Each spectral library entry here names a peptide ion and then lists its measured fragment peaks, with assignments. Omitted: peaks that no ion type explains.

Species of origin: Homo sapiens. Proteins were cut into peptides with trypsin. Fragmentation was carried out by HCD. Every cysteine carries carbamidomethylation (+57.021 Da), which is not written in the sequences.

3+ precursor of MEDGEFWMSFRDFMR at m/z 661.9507
102.056	10	imm. E
104.054	61	imm. M
120.082	44	imm. F
159.093	12	imm. W
169.062	2	internal GE-H2O
173.057	2	internal DG
175.120	18	y_1
187.072	2	internal GE
207.114	5	internal SF-CO
233.097	51	a_2
235.109	4	internal SF
261.092	25	b_2
302.100	7	internal EDG
376.120	3	b_3
449.171	2	internal DGEF
453.230	18	y_3
479.736	4	y_7 2+
545.255	8	y_8 2+
638.296	14	y_9 2+
711.831	24	y_10 2+
712.332	26	y_10 2+ 13C
776.346	6	y_11 2+
776.850	7	y_11 2+ 13C
804.862	44	y_12 2+
853.869	7	y_13-NH3 2+
862.376	100	y_13 2+
917.891	13	y_14-H2O 2+
918.383	18	y_14-NH3 2+
926.898	58	y_14 2+
941.426	8	y_7-NH3
1072.477	6	y_8-NH3
1258.550	5	y_9-NH3
Confidence: 99%

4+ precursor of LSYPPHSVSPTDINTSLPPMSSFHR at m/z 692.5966
110.072	12	imm. H
120.081	7	imm. F
136.076	47	imm. Y
173.129	13	a_2
175.119	10	y_1
183.150	2	internal LP-CO
198.088	2	internal NT-H2O
201.124	20	b_2
211.145	2	internal LP
216.098	8	internal NT
314.134	3	internal PTD
326.154	2	internal PPM
346.176	8	b_3-H2O
431.206	3	y_7 2+
479.732	22	y_8 2+
605.306	2	internal PPHSVS
633.311	9	y_5
764.355	2	y_6
861.406	24	y_7
881.451	2	b_8
950.477	2	b_9-H2O
958.458	100	y_8
968.483	3	b_9
1071.542	4	y_9
1158.573	2	y_10
1263.611	2	b_12-H2O
1281.616	7	b_12
1394.698	3	b_13
Confidence: 99%

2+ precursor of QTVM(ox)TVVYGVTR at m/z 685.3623
101.071	22	a_1
129.102	25	internal GV-CO
136.075	33	imm. Y
157.097	5	internal GV
173.128	32	internal TV-CO
175.118	27	y_1
201.123	16	internal TV
202.118	7	a_2
212.102	32	b_2-H2O
230.113	16	b_2
231.079	9	internal M(ox)T-H2O
247.110	5	internal VM(ox)
249.089	4	internal M(ox)T
276.167	6	y_2
311.170	25	b_3-H2O
329.180	7	b_3
348.157	6	internal TVM(ox)
432.255	30	y_4
512.267	8	y_9-H2O 2+
560.236	6	b_5-NH3
595.318	67	y_5
676.353	80	prec-H2O 2+
694.387	100	y_6
757.388	5	b_7-H2O
793.455	57	y_7
894.501	96	y_8
977.538	48	y_9-CH4SO
1041.536	34	y_9
1076.606	42	y_10-CH4SO
1140.605	29	y_10
Confidence: 99%